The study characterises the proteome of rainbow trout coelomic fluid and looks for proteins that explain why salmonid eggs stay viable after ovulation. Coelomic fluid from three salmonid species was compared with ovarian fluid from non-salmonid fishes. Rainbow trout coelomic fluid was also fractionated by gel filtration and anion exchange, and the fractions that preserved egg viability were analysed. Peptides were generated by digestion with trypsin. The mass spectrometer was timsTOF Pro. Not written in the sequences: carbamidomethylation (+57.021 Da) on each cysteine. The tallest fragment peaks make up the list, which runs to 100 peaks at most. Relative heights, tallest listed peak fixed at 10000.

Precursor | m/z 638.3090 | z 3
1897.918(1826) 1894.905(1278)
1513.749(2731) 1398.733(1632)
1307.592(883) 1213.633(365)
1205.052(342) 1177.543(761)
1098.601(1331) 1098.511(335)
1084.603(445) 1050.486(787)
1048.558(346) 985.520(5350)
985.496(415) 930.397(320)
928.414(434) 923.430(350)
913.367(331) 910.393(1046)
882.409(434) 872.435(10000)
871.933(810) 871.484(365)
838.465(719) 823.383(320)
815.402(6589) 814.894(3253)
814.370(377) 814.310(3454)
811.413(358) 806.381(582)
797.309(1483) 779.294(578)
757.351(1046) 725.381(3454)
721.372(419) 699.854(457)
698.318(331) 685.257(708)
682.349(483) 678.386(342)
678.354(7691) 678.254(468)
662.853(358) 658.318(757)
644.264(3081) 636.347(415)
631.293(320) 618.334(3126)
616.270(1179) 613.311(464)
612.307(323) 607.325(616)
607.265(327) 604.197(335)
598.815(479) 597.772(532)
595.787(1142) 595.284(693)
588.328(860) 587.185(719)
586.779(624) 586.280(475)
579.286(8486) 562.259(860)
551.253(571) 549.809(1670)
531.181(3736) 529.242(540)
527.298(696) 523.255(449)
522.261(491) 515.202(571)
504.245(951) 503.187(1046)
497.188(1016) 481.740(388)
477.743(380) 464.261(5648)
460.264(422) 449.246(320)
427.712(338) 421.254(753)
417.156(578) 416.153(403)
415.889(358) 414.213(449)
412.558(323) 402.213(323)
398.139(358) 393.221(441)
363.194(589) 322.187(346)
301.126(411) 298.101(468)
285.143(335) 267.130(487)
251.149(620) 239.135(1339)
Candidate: [Gln->pyro-Glu]-QCEGELEVFIHQVWR - likely; [Gln->pyro-Glu]-QCEGELEVFLHQVWR - long shot
I/L variants: identical fragment masses.
Labelled peaks, taking the likeliest candidate: 460.264 (y3) | 588.328 (y4) | 725.381 (y5) | 363.194 (y5++) | 838.465 (y6) | 985.520 (y7) | 1084.603 (y8) | 1213.633 (y9) | 607.325 (y9++) | 598.815 (y9-NH3++)